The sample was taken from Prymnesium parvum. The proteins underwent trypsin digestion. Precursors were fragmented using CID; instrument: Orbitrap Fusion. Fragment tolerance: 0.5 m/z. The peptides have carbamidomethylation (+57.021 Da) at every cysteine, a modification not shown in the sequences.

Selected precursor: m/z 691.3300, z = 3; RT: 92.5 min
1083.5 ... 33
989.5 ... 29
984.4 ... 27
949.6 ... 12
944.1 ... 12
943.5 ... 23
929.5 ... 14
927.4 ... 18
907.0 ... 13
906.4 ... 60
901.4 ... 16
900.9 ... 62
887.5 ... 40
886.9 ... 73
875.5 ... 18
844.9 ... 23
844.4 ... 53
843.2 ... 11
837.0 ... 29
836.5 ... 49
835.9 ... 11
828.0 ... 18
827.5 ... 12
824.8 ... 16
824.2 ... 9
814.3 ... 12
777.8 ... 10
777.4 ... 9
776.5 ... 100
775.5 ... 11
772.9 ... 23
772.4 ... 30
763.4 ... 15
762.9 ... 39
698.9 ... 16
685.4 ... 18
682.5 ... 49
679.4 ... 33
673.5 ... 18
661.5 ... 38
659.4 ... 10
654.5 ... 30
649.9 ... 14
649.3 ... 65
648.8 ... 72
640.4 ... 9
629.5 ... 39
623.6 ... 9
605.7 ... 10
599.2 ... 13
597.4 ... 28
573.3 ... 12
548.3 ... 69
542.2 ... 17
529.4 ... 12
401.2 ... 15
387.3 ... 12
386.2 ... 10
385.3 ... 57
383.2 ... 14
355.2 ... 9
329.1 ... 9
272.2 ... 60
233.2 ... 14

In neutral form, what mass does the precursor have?
Subtract 1.00728 from the m/z and multiply the result by 3: 2070.968 Da.

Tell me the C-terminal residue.
That is arginine (R).

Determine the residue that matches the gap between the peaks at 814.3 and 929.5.
The spacing comes out at 115.2. That corresponds to aspartate (D), residue mass 115.0.

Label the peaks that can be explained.
387.3 = y3 | 597.4 = y5 | 654.5 = y6 | 814.3 = y7 | 929.5 = y8 | 649.3 = y11++ | 698.9 = y12++ | 772.4 = y13++ | 836.5 = y14++ | 886.9 = y15++ | 943.5 = y16++ | 401.2 = b4 | 529.4 = b5 | 775.5 = b7 | 843.2 = b15++ | 949.6 = b17++ | 383.2 = b4-H2O | 659.4 = b6-NH3 | 272.2 = a3 | 629.5 = y16+++ or b11++ | 685.4 = parent-H2O+++

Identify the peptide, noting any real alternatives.
ADLTQFVHACDCGPILVR (prob. 90%)

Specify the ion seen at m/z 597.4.
mz=597.4; ion=y5; description=the last 5 residues (PILVR), charge 1+

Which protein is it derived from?
Plant heme peroxidase family profile domain-containing protein (AB1Y20_023404, A0AB34JD47), residues 90 to 107.

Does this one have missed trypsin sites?
The peptide contains none.